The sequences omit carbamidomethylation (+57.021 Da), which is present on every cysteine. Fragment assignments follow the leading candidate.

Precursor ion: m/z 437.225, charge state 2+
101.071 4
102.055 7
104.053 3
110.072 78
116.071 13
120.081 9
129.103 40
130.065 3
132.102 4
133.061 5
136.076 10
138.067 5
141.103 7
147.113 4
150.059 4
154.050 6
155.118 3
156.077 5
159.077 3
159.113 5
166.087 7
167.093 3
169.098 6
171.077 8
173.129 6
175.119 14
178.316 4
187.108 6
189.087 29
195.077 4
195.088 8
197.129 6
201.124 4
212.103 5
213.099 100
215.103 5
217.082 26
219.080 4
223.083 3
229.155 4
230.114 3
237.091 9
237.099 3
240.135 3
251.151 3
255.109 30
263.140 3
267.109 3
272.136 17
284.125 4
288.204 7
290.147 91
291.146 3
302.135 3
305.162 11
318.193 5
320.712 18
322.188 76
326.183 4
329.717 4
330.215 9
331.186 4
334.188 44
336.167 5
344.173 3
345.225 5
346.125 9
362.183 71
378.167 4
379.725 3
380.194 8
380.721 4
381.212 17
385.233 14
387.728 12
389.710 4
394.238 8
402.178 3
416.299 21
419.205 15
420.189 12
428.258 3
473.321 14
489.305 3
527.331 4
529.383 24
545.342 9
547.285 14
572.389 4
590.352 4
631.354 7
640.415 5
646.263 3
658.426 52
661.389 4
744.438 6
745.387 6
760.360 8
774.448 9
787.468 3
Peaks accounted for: 175.119 y(1) +R; 288.204 y(2) +L; 345.225 y(3) +G; 547.285 y(5) +DS; 745.387 y(7) +TP; 230.114 b(2) +QT; 212.103 b(2)-18; 101.071 a(1)
Sequence: QTPDSGLR (leaning, 80%); none of these (doubtful, 20%)
Neutral mass: 872.435 Da

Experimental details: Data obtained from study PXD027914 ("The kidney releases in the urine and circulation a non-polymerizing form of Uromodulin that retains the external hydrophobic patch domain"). The sample was prepared from Homo sapiens. Digest: chymotrypsin. Acquired with HCD fragmentation.